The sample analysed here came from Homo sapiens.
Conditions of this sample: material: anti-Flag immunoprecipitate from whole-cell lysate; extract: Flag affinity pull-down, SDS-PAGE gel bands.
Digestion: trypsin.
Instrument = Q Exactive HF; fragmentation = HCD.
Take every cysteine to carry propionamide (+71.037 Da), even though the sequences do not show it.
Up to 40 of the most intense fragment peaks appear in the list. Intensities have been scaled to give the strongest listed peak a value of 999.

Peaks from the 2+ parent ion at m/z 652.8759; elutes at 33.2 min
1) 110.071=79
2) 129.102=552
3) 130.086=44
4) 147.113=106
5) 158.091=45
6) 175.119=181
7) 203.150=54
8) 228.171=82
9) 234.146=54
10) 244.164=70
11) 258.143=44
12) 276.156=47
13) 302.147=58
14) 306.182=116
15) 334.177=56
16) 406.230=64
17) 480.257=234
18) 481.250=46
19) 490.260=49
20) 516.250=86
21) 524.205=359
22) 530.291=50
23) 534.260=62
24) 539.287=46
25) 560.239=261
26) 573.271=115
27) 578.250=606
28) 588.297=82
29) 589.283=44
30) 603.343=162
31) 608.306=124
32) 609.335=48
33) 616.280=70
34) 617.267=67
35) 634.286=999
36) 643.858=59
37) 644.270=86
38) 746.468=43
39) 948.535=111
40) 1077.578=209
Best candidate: VKESDKLVATSK (99%)
Formula: C56H101N15O20
Calculated monoisotopic mass: 1303.7347 Da
Cleavages seen: 6 of 11
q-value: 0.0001
Source protein: Sorting nexin-9 (SNX9, Q9Y5X1)
Order not fixed by the main ion series: S4-V8, A9-T10
Marked peaks: 129.102 [y1-H2O]; 130.086 [y1-NH3]; 147.113 [y1]; 228.171 [b2]; 234.146 [y2]; 406.230 [y4]; 530.291 [y10-H2O²⁺]; 539.287 [y10²⁺]; 603.343 [y11²⁺]; 948.535 [y9]; 1077.578 [y10]